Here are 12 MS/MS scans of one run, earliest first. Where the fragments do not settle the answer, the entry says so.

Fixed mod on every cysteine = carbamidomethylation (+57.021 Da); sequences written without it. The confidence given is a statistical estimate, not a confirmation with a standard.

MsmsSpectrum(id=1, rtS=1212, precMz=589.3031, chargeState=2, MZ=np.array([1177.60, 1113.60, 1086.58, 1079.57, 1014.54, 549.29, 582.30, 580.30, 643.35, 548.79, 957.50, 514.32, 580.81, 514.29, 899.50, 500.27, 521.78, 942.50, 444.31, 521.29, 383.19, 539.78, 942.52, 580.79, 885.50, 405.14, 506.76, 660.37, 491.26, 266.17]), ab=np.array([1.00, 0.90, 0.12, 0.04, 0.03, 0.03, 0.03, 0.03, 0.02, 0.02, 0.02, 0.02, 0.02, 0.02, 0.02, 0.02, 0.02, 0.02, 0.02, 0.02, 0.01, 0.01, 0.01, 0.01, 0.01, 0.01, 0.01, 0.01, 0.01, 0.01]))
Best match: AM(ox)GELESLRR
P(correct): 90%
Protein's organism: Caulobacter vibrioides
Matched peaks: {"405.14": "b4", "444.31": "y3", "580.30": "precursor-H2O++", "580.79": "precursor-NH3++", "643.35": "y5-NH3", "660.37": "y5", "885.50": "y7-NH3", "942.50": "y8-NH3", "1177.60": "precursor"}

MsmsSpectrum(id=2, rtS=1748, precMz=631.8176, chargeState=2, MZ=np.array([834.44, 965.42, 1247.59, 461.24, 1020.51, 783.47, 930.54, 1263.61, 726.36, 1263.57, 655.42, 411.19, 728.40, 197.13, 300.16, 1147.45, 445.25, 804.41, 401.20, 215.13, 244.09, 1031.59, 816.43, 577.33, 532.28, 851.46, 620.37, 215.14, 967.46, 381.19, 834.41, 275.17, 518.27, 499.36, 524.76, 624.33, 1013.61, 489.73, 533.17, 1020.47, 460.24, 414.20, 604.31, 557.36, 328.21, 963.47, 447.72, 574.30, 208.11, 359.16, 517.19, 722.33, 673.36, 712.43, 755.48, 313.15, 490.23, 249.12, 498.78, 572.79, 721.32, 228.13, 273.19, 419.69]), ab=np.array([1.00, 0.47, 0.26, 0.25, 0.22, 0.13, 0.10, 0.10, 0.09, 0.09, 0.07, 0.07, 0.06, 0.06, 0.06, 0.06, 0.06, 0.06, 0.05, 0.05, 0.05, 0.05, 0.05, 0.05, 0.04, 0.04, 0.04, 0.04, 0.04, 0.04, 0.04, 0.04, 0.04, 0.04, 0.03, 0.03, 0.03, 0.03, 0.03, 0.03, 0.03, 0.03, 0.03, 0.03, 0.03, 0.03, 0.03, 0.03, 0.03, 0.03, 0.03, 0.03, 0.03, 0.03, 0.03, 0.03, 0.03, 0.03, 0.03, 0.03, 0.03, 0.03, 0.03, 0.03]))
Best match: ELGEPIYAADGK
P(correct): 90%
Protein's organism: Caulobacter vibrioides
Matched peaks: {"215.14": "a2", "244.09": "internal-ADG", "300.16": "b3", "411.19": "b4-H2O", "445.25": "internal-PIYA", "461.24": "y5", "816.43": "y8-H2O", "834.44": "y8", "963.47": "y9", "1020.51": "y10"}

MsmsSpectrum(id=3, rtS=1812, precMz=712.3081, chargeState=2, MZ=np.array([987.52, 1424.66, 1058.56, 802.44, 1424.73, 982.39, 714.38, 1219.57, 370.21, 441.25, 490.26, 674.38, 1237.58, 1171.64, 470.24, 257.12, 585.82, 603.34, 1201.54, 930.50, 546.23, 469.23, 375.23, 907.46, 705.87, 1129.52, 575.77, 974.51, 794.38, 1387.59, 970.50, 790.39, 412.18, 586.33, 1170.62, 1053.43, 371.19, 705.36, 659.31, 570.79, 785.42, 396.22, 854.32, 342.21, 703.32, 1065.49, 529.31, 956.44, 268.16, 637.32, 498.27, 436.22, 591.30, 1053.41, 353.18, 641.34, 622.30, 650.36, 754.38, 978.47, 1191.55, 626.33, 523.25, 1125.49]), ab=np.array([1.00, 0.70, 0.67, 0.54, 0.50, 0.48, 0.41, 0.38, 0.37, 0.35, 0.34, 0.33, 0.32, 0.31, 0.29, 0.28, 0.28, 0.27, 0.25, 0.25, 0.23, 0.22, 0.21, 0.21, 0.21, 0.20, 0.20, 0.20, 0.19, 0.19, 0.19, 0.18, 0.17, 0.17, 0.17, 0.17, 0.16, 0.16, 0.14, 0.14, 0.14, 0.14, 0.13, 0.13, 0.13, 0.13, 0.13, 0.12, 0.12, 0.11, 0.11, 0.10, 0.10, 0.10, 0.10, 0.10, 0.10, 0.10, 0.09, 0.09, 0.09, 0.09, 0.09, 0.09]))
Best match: ADLAAGACFPCDR
P(correct): 90%
Protein's organism: Caulobacter vibrioides
Matched peaks: {"353.18": "b4-H2O", "371.19": "b4", "854.32": "y6", "956.44": "b10-H2O", "982.39": "y8", "1053.43": "y9"}

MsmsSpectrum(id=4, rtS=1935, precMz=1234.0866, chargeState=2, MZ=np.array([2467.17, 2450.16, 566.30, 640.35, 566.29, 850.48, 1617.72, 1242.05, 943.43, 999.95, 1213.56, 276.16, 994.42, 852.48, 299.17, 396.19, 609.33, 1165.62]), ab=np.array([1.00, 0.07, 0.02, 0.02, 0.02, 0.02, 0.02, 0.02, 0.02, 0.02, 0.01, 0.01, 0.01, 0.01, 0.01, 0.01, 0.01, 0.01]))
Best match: LQGAVNGPINNSDSSSTTDSFVTR
P(correct): 60%
Matched peaks: {"299.17": "b3", "566.29": "b6-NH3", "609.33": "y5", "640.35": "b7", "850.48": "b9", "999.95": "y19++", "1617.72": "y15", "2467.17": "precursor"}

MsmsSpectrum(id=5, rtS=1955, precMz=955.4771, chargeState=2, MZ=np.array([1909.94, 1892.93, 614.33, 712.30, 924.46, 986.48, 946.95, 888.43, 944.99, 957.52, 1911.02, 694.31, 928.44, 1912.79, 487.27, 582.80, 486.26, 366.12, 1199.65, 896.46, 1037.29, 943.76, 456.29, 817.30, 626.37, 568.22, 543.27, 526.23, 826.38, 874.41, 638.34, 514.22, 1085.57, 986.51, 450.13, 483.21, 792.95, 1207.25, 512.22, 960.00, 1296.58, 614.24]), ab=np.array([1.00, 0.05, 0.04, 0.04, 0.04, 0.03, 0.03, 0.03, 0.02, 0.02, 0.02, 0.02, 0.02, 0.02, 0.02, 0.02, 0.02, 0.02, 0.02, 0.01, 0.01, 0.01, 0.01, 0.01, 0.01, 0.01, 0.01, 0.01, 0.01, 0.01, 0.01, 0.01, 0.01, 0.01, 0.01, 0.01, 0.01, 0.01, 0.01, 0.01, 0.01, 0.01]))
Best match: HMDQTVLVVSADQPDVR
P(correct): 90%
Protein's organism: Caulobacter vibrioides
Matched peaks: {"366.12": "b3-H2O", "486.26": "y4", "543.27": "y10++", "582.80": "b11-NH3++", "614.33": "y5", "694.31": "b6-H2O", "712.30": "b6", "896.46": "a8", "924.46": "b8", "946.95": "precursor-NH3++", "986.48": "y9", "1085.57": "y10", "1909.94": "precursor"}

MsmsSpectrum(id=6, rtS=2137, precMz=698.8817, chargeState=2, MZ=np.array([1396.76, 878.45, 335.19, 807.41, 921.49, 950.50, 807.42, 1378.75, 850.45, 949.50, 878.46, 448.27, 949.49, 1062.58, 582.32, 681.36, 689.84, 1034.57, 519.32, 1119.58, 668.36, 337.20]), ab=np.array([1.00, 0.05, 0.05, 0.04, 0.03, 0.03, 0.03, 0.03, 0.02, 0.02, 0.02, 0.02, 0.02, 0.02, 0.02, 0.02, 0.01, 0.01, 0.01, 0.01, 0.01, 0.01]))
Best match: VRFEFGAAALTSK
P(correct): 90%
Protein's organism: Caulobacter vibrioides
Matched peaks: {"335.19": "y3", "448.27": "y4", "519.32": "y5", "582.32": "b11++", "807.41": "b7", "878.46": "b8", "921.49": "a9", "949.49": "b9", "1062.58": "b10", "1396.76": "precursor"}

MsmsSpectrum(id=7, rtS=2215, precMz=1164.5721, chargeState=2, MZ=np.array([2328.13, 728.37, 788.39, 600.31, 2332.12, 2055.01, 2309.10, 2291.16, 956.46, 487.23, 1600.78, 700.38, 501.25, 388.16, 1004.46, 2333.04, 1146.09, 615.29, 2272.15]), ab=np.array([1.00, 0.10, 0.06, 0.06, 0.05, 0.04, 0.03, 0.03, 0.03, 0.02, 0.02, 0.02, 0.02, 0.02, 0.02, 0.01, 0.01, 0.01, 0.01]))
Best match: ICGGLVQPMPSALSEPQASETR
P(correct): 90%
Protein's organism: Caulobacter vibrioides
Matched peaks: {"388.16": "b4", "501.25": "b5", "600.31": "b6", "700.38": "a7", "728.37": "b7", "788.39": "y7", "956.46": "b9", "1004.46": "y9", "1600.78": "y15", "2055.01": "y20", "2328.13": "precursor"}

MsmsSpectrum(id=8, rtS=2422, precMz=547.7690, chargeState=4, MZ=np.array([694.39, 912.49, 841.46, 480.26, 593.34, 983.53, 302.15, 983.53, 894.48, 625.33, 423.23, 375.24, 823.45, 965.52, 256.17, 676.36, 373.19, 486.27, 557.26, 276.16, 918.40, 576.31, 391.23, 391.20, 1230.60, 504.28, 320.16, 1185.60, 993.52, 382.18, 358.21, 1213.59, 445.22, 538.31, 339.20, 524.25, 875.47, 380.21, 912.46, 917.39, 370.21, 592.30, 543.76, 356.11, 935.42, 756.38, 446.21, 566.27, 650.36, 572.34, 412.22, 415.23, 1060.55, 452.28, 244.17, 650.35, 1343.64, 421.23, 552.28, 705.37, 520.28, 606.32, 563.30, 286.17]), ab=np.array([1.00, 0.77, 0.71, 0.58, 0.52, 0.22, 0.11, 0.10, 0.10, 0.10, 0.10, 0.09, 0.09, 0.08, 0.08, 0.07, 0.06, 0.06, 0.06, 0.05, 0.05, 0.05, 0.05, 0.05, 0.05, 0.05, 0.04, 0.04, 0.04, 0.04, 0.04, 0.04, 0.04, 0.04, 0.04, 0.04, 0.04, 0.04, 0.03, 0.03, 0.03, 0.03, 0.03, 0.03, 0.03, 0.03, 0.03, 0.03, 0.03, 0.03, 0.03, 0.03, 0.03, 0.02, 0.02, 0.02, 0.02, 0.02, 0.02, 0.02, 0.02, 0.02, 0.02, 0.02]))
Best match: QEDPKAEHPVVMAMSFFPK
P(correct): 90%
Protein's organism: Caulobacter vibrioides
Matched peaks: {"244.17": "y2", "356.11": "b3-NH3", "391.23": "y3", "538.31": "y4", "557.26": "b10-H2O++", "566.27": "b10++", "625.33": "y5", "756.38": "y6", "918.40": "b8-NH3", "935.42": "b8", "1213.59": "b11-NH3", "1230.60": "b11", "1343.64": "b12-H2O"}

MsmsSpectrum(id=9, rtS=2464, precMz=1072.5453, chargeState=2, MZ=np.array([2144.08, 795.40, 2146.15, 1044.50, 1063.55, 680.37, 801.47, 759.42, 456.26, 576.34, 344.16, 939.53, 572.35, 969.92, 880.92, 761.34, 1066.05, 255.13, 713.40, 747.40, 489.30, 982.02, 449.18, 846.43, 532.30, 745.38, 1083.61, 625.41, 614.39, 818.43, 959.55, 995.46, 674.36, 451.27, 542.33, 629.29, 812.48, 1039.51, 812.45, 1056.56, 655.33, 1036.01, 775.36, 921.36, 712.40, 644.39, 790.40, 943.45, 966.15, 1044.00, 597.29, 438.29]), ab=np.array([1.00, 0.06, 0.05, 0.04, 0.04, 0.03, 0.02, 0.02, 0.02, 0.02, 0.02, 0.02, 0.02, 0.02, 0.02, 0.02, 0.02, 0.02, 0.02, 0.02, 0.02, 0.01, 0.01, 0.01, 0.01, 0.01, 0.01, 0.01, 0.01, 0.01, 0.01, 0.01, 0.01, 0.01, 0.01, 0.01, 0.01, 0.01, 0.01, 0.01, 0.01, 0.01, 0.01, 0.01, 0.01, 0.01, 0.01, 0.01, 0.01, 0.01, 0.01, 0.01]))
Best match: ELLVGIWGASHADDTQYLR
P(correct): 60%
Matched peaks: {"451.27": "y3", "680.37": "y5", "795.40": "y6", "939.53": "b9", "1063.55": "precursor-H2O++", "2144.08": "precursor"}

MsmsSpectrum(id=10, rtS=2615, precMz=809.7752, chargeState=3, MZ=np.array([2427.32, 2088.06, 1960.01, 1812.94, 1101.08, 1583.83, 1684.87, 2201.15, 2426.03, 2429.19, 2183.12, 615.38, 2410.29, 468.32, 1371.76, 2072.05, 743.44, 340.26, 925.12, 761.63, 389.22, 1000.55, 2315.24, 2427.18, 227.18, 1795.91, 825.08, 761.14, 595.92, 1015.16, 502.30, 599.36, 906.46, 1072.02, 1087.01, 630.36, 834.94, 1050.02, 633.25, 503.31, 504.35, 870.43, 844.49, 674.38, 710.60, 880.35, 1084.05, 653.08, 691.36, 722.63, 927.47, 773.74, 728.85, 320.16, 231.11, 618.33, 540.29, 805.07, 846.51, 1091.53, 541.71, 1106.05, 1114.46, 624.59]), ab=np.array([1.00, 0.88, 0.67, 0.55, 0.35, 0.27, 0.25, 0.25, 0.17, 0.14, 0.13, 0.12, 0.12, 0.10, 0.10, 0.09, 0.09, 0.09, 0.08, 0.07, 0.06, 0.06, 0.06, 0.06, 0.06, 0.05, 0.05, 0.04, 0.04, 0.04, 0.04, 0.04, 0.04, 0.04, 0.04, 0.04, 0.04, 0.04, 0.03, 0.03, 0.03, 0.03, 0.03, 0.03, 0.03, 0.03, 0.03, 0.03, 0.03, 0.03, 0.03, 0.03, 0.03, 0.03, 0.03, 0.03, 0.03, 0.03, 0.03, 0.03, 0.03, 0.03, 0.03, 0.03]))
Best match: LLIQFQTPDERPTLTLLEGDK
P(correct): 90%
Protein's organism: Caulobacter vibrioides
Matched peaks: {"227.18": "b2", "340.26": "b3", "389.22": "internal-IQF", "468.32": "b4", "502.30": "internal-LIQF", "615.38": "b5", "674.38": "y6", "743.44": "b6", "844.49": "b7", "1101.08": "y19++", "1371.76": "y12", "1583.83": "y14", "1684.87": "y15", "1795.91": "y16-NH3", "1812.94": "y16", "1960.01": "y17", "2088.06": "y18", "2183.12": "y19-H2O", "2201.15": "y19", "2427.32": "precursor"}

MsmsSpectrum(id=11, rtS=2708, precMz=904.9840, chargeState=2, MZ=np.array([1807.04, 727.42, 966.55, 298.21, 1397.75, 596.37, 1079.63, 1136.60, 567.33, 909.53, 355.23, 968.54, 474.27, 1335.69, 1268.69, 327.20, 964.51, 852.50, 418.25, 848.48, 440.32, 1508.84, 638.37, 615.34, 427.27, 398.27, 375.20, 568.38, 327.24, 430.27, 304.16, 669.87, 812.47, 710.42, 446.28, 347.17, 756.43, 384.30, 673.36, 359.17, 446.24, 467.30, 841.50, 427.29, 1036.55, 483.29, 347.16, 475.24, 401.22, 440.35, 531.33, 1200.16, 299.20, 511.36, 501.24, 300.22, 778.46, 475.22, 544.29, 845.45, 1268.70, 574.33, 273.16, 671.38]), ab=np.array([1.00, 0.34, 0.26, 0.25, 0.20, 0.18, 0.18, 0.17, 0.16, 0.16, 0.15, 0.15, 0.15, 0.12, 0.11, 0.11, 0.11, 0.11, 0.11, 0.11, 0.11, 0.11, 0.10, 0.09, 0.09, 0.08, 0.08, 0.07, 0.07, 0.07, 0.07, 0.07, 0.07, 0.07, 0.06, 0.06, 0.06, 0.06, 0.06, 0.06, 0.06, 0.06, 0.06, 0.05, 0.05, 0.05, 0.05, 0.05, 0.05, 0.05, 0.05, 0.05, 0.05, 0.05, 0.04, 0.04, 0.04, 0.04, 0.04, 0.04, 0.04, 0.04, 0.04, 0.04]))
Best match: VVAGFAGATADAFTLIER
P(correct): 90%
Protein's organism: Caulobacter vibrioides
Matched peaks: {"304.16": "y2", "327.20": "b4", "474.27": "b5", "673.36": "b8", "778.46": "y6", "845.45": "b10", "964.51": "y8", "1136.60": "y10", "1335.69": "y13"}
Probably mixed in: IALIGAGMIGGTLAHIAAR [z=2] - b3 298.21, y4 430.27, y5 567.33, b7 596.37, y6 638.37, b8 727.42, y8 852.50, y9 909.53, y10 966.55, y11 1079.63, y16 1508.84

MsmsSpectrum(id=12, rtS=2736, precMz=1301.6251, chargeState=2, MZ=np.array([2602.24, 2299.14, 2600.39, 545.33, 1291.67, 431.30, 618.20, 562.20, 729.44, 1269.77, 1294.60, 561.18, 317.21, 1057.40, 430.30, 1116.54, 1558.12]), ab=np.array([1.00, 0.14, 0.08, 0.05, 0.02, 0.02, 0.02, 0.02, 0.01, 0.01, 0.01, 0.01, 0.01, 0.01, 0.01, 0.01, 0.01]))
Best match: DGMPCGPDNIMLTAGSQQALDLIGK
P(correct): 90%
Protein's organism: Caulobacter vibrioides
Matched peaks: {"317.21": "y3", "430.30": "y4", "545.33": "y5", "561.18": "b5", "618.20": "b6", "729.44": "y7", "1057.40": "b10", "2299.14": "y22"}

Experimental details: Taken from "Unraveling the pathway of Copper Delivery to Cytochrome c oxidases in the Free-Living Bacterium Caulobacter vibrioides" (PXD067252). The specimen is from Caulobacter vibrioides NA1000. The sample: strain: NA1000; material: whole cells. Protease for the digest: trypsin. Acquisition instrument: timsTOF Pro.